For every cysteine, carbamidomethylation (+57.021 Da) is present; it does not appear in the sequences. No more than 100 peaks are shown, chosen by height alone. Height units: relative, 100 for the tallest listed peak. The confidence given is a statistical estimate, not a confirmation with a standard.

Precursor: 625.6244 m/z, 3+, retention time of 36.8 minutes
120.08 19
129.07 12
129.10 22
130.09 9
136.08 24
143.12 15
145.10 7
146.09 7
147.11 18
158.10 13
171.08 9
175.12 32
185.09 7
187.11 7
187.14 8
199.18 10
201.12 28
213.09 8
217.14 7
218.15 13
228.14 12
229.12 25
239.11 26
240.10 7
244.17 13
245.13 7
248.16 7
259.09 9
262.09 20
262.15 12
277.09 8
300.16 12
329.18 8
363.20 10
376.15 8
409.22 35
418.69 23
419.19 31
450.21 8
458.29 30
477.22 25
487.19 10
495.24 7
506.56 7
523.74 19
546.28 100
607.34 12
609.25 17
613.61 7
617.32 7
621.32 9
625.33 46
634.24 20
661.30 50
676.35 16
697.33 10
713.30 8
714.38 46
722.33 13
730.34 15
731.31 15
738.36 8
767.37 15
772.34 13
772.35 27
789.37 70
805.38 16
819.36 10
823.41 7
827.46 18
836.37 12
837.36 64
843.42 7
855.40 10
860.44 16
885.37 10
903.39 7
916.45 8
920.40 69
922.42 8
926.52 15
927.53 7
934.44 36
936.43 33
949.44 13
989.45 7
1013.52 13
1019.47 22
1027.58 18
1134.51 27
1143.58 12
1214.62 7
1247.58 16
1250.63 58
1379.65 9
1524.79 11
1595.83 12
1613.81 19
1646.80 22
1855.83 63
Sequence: EEVM(ox)EPPLEEESLEAK
Match probability: 90%
Other candidates: n/a
PTMs: oxidation on M4; Chemical formula: C79H127N17O33S; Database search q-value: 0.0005; Protein: Nestin (NES, P48681); Taxon: Homo sapiens
Peak labels:
129.10	y(1)-H2O
130.09	y(1)-NH3
147.11	y(1)
201.12	y(2)-NH3
218.15	y(2)
259.09	b(2)
329.18	y(3)-H2O
487.19	b(4)-H2O
621.32	y(11)++
634.24	b(5)
676.35	y(6)
934.44	y(8)

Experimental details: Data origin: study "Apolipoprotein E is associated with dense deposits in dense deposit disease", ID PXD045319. Taxon: Homo sapiens. The study compares the glomerular proteome of two forms of C3 glomerulopathy, dense deposit disease and C3 glomerulonephritis, to explain why deposits appear dense only in dense deposit disease. Glomeruli were laser-microdissected from kidney biopsies of patient cases and controls and analysed by label-free LC-MS/MS. Sample conditions: material: laser-microdissected glomeruli (FFPE kidney biopsy). Digestion protease: trypsin.